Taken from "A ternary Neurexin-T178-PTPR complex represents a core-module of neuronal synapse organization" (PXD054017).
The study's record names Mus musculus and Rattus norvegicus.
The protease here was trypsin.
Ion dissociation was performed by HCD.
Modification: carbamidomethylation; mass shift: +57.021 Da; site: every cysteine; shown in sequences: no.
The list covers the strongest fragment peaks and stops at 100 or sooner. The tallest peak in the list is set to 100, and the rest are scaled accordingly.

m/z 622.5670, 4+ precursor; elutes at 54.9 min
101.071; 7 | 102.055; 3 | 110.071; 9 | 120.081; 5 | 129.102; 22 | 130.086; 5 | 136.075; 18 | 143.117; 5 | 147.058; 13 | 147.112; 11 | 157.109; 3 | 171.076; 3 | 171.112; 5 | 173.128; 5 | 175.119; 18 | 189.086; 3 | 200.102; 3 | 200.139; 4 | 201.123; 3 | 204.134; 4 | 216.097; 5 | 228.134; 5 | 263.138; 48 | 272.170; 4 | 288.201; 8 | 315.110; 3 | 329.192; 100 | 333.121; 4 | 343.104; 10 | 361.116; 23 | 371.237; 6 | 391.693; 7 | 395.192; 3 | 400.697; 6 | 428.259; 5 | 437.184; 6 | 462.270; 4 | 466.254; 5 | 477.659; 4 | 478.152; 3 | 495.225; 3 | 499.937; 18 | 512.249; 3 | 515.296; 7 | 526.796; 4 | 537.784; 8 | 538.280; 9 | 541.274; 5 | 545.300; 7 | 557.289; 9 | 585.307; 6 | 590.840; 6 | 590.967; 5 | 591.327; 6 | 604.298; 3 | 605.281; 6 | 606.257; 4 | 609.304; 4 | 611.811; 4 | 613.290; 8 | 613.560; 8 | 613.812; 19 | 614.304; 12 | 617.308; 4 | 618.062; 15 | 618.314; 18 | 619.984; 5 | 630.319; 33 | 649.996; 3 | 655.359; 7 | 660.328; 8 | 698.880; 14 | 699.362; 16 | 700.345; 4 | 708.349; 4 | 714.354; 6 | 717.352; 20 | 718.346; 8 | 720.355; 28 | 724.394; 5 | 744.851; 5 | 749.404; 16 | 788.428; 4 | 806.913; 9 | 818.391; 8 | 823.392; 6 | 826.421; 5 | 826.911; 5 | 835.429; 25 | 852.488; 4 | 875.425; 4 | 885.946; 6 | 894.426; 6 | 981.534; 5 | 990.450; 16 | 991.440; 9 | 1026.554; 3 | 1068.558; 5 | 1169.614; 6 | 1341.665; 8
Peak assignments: 175.119 is y1, 329.192 is y3, 541.274 is y5, 462.270 is y8++, 526.796 is y9++, 590.840 is y10++, 655.359 is y11++, 698.880 is y12++, 466.254 is y12+++, 749.404 is y13++, 499.937 is y13+++, 806.913 is y14++, 538.280 is y14+++, 835.429 is y15++, 557.289 is y15+++, 885.946 is y16++, 590.967 is y16+++, 619.984 is y17+++, 371.237 is b3, 428.259 is b4, 515.296 is b5, 630.319 is b6, 717.352 is b7, 818.391 is b8, 875.425 is b9, 990.450 is b10, 718.346 is b14++, 720.355 is b20+++, 157.109 is y1-H2O, 826.421 is y15-H2O++, 826.911 is y15-NH3++, 613.290 is b6-NH3, 400.697 is b8-H2O++, 618.062 is precursor-H2O++++, 618.314 is precursor-NH3++++, 143.117 is internal LG-CO, 171.076 is internal ST-H2O, 171.112 is internal LG, 189.086 is internal ST, 102.055 is immonium E, 991.440 is b10 M+1
Putative peptide: RTLGSDSTGDTSEKELLRPDPGR
Confidence: firm
Other contenders: -
Modified residues: none | Molecular formula: C101H171N33O40 | Share of listed intensity explained: 53% | Backbone bonds with an ion: 16 of 22 | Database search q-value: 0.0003 | Organism: Mus musculus | Precursor neutral mass: 2486.239 Da